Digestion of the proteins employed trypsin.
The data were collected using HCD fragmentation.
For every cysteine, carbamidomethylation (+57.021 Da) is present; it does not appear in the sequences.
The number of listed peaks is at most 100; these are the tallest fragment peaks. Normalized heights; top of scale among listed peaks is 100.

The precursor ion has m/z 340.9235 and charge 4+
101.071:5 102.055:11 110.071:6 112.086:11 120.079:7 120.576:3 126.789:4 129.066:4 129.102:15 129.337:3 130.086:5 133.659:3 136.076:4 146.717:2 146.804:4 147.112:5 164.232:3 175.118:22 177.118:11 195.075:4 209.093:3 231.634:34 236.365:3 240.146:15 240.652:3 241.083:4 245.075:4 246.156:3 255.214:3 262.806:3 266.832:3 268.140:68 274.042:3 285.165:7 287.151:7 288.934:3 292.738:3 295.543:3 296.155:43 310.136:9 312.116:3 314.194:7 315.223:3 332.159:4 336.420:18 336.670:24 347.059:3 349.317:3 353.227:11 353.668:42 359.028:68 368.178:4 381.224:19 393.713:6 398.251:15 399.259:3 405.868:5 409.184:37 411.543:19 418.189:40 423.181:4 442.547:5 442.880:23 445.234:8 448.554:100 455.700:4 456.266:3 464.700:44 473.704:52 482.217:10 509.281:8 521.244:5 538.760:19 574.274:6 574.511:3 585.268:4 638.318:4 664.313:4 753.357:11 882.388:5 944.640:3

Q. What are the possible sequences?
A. QRLQEDEMRR
Certainty: 0.99

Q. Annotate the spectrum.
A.
b2-NH3: 268.140
y7-NH3++: 473.704
y4++: 296.155
y5++: 353.668
y6++: 418.189
y6-H2O++: 409.184
y3++: 231.634
p-NH3++++: 336.670
y1: 175.118
y9+++: 411.543
y8++: 538.760
b3-NH3: 381.224
p-H2O++++: 336.420
b3: 398.251
imm. R-NH3: 112.086
imm. E: 102.055
b6-NH3: 753.357
y7++: 482.217
y3-NH3: 445.234
b4-NH3: 509.281
y2-NH3: 314.194
b2: 285.165
y4-H2O++: 287.151
y4-NH3: 574.274
a1: 101.071
b7-NH3: 882.388
internal ED: 245.075
b5-NH3: 638.318
b9-NH3++: 585.268

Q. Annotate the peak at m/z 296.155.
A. m/z 296.155: y4++, the last 4 residues (EMRR), charge 2+.

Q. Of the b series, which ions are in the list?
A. b2 and b3.

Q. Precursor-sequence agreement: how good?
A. Error -2.1 ppm vs. calculated m/z 340.9242.

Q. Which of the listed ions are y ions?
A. y1, y3, y4, y5, y6, y7, y8 and y9.